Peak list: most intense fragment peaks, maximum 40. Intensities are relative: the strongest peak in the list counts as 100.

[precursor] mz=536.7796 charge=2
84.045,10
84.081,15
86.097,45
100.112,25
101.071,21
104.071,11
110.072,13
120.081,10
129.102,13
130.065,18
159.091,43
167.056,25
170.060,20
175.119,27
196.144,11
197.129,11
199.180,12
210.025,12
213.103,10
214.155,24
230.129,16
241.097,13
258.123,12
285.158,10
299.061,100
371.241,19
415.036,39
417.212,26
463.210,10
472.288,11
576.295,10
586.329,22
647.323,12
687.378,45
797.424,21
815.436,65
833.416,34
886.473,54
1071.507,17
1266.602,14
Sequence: WAQTNTPVR [99%]
Molecular formula: C47H73N15O14
Theoretical neutral mass: 1071.5461 Da
Mass error: -1.4 ppm
Backbone bonds with an ion: 7 of 8
Precursor neutral mass: 1071.545 Da
Order not shown by the fragments: P7-V8
Identified fragments: 84.045 = imm. Q-NH3 | 101.071 = imm. Q | 159.091 = imm. W | 175.119 = y1 | 230.129 = a2 | 258.123 = b2 | 285.158 = y5-NH3²⁺ | 371.241 = y3 | 472.288 = y4 | 586.329 = y5 | 687.378 = y6 | 797.424 = y7-H2O | 815.436 = y7 | 886.473 = y8

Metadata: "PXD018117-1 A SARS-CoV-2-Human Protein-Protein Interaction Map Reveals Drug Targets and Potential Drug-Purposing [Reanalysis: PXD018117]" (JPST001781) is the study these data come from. The digesting enzyme was trypsin. The data come from Q Exactive Plus.